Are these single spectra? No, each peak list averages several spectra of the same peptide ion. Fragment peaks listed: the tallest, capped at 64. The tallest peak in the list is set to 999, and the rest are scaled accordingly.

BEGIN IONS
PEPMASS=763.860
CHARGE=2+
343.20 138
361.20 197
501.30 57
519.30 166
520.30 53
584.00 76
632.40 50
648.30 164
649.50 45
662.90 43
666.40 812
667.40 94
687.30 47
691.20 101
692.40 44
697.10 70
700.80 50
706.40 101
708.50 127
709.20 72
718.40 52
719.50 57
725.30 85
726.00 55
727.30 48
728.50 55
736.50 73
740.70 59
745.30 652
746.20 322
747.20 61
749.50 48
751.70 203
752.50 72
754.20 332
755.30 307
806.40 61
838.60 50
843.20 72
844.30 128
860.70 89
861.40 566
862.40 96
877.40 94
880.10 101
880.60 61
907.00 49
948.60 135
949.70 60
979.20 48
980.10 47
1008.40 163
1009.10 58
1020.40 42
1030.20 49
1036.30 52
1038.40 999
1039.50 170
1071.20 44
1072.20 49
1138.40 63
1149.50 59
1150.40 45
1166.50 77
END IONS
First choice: C[Carbamidomethyl]SLKPC[Carbamidomethyl]DFPQFK 0.99
Molecular formula: C68H103N17O19S2 | Theoretical neutral mass: 1525.7058 Da | Explained intensity: 47% | Residues whose order the peaks leave open: C1-L3, P5-D7, P9-K12
Fragment matches:
m/z 519.30: y4
m/z 666.40: y5
m/z 1038.40: y8
m/z 1166.50: y9
m/z 361.20: b3
m/z 861.40: b7
m/z 1008.40: b8
m/z 501.30: y4-H2O
m/z 648.30: y5-H2O
m/z 1020.40: y8-H2O
m/z 1149.50: y9-NH3
m/z 343.20: b3-H2O
m/z 844.30: b7-NH3
m/z 520.30: y4 13C
m/z 667.40: y5 13C
m/z 862.40: b7 13C
m/z 1039.50: y8 13C
m/z 1150.40: y9-NH3 13C

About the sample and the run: Taxonomy: Rattus norvegicus. Fragmentation: CID. Expect fragment mass errors of up to 0.5 m/z.